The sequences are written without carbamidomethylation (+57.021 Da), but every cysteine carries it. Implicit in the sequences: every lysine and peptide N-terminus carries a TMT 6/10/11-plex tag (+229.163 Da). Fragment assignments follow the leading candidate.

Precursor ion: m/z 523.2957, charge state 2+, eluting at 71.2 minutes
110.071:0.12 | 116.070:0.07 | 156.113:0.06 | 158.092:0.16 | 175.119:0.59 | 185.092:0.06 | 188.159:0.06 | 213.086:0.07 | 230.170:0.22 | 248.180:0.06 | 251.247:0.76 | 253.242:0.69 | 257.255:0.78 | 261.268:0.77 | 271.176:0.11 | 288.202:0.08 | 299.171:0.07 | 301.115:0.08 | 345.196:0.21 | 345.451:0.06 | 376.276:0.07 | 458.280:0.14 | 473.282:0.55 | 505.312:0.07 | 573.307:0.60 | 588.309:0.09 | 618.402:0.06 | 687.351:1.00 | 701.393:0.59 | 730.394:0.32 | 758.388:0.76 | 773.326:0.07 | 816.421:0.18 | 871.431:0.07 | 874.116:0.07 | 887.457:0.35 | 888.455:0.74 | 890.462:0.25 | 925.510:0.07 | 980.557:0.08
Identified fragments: [(158.09, "y1-NH3"), (175.12, "y1"), (230.17, "intact tag"), (271.18, "y2-NH3"), (288.20, "y2"), (299.17, "internal NAI"), (301.12, "internal DNA"), (345.20, "b1"), (458.28, "b2"), (473.28, "y4"), (573.31, "b3"), (588.31, "y5"), (687.35, "b4"), (701.39, "y6"), (730.39, "a5"), (758.39, "b5")]
Likeliest peptide: DIDNAIR
Reliability: very high, 99%
Mods: only the fixed ones
Calculated mass: 1044.5767 Da
Precursor error: +0.2 ppm
Share of listed intensity explained: 50%
Bonds covered: 6 of 6
Precursor neutral mass: 1044.577 Da
Order not fixed by the main ion series: none

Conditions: The sample was sourced from Mytilus galloprovincialis. Recorded for this sample: run type: fraction series; material: gills; mixed conditions: control, solvent control (acetone) and TDCPP 10 µg/L at 7 and 28 days; extract: high pH reversed-phase peptide fraction; fraction: fraction 1. Protein cleavage by trypsin. Instrument: LTQ Orbitrap Elite.